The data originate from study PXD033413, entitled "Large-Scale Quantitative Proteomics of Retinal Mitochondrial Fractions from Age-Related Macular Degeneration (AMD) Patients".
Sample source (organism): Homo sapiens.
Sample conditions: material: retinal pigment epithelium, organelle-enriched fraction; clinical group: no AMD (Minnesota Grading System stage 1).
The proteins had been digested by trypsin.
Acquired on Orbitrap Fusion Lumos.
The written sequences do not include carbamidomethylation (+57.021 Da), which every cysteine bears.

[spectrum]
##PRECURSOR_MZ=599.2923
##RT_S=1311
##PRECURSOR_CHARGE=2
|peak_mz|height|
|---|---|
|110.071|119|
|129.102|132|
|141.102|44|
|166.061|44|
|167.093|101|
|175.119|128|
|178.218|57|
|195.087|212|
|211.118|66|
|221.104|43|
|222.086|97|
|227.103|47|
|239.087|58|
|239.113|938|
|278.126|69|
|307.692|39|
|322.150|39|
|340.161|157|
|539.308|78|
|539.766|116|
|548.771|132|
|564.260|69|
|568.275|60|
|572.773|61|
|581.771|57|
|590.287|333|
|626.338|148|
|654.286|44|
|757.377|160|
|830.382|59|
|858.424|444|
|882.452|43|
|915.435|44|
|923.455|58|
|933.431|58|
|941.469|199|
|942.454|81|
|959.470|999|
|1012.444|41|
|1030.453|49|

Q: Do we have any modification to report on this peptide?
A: No, nothing to report.

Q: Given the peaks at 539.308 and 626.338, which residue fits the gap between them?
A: Measured gap 87.030 versus residue mass 87.032: a match to serine (S).

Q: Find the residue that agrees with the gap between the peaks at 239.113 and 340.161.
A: The gap comes to 101.048. The residue that fits is threonine (T), residue mass 101.048.

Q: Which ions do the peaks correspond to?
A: 175.119 is y1, 539.308 is y5, 626.338 is y6, 757.377 is y7, 858.424 is y8, 959.470 is y9, 548.771 is y10++, 239.113 is b2, 340.161 is b3, 941.469 is y9-H2O, 942.454 is y9-NH3, 539.766 is y10-H2O++, 221.104 is b2-H2O, 322.150 is b3-H2O, 211.118 is a2, 590.287 is p-H2O++, 110.071 is imm H

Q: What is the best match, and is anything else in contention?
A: THTTMSGVAHR (99%)

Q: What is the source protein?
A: Propionyl-CoA carboxylase beta chain, mitochondrial (PCCB, P05166), residues 249 to 259.

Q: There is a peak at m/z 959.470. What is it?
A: For m/z 959.470, the assignment is y9: the last 9 residues (TTMSGVAHR), charge 1+.

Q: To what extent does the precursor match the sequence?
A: Calc. m/z 599.2933, error -1.7 ppm.

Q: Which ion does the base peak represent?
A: The signal at m/z 959.470 corresponds to y9, namely the last 9 residues (TTMSGVAHR), charge 1+.